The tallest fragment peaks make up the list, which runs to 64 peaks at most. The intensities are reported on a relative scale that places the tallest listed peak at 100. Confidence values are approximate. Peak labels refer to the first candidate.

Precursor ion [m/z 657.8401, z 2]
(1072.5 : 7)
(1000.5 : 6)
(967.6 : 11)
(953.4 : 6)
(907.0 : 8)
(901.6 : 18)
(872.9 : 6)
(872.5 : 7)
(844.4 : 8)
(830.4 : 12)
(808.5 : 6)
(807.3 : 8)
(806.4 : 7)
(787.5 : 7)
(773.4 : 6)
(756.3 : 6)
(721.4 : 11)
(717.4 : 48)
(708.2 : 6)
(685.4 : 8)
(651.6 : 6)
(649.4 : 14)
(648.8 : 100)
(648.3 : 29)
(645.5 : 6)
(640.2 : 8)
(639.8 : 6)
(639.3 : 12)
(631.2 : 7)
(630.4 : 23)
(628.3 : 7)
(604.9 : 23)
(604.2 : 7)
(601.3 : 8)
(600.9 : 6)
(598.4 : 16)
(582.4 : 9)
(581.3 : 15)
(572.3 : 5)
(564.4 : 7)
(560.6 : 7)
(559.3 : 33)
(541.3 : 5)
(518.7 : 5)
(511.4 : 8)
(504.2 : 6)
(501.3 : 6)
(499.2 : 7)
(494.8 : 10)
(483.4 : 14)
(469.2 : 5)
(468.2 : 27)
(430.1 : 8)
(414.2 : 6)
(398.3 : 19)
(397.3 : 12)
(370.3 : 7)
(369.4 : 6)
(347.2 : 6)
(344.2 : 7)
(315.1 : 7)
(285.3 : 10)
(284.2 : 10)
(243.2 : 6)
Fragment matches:
559.3: y5
630.4: y6
717.4: y7
830.4: y8
901.6: y9
1000.5: y10
414.2: b3
598.4: b5
685.4: b6
756.3: b7
541.3: y5-H2O
397.3: b3-NH3
468.2: b4-NH3
581.3: b5-NH3
648.8: p-H2O²⁺
469.2: b4-NH3 13C
Match: QWVALSAPESAR
Reliability: 0.99
Modified residues: none
Share of listed intensity explained: 45%
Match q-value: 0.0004
Organism: Prymnesium parvum
Measured neutral mass: 1313.666 Da
Order not shown by the fragments: Q1-W2, P8-R12

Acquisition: This sample is of Prymnesium parvum origin. Sample conditions: strain: 12B1; material: lyophilized cell pellet; extract: tryptic peptides (urea/SDS lysate). The sample was digested using trypsin. The mass spectrometer used was Orbitrap Fusion, with CID as the fragmentation method. MS2 resolution: low (0.5 m/z tolerance).